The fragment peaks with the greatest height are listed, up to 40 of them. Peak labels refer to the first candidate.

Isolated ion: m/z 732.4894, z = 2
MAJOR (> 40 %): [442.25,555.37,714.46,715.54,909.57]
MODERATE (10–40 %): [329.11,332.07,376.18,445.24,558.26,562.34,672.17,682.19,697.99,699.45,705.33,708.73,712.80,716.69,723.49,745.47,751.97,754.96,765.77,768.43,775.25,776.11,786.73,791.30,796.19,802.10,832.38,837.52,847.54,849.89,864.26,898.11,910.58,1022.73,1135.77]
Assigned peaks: 376.18 is y1+ | 562.34 is y3+ | 699.45 is y4+ | 909.57 is y6+ | 1022.73 is y7+ | 1135.77 is y8+ | 329.11 is b1+ | 442.25 is b2+ | 555.37 is b3+ | 723.49 is parent-H2O++ | 910.58 is y6+ isotope
Candidate: (tmt)-VLIPLHSVK(tmt)
Assignment confidence: 0.99
Next best: none
PTMs: a TMT 6/10/11-plex tag on the N-terminus and a TMT 6/10/11-plex tag on K9
Chemical formula: C64[13C]8H124N14[15N]2O15
Monoisotopic mass: 1462.9641 Da
Error: +0.1 ppm
Intensity explained: 38%
Backbone bonds with an ion: 6 of 8
From protein: Serine/threonine-protein phosphatase 2A 56 kDa regulatory subunit beta isoform (PPP2R5B, Q15173)
Residues: 281-289
Species: Homo sapiens
Observed mass: 1462.964 Da

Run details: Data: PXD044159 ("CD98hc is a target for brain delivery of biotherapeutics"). Source organism: Homo sapiens. Protease for the digest: trypsin. Spectra were acquired by CID fragmentation; the instrument was Orbitrap Fusion. Fragment masses are of low resolution, good to about 0.5 m/z.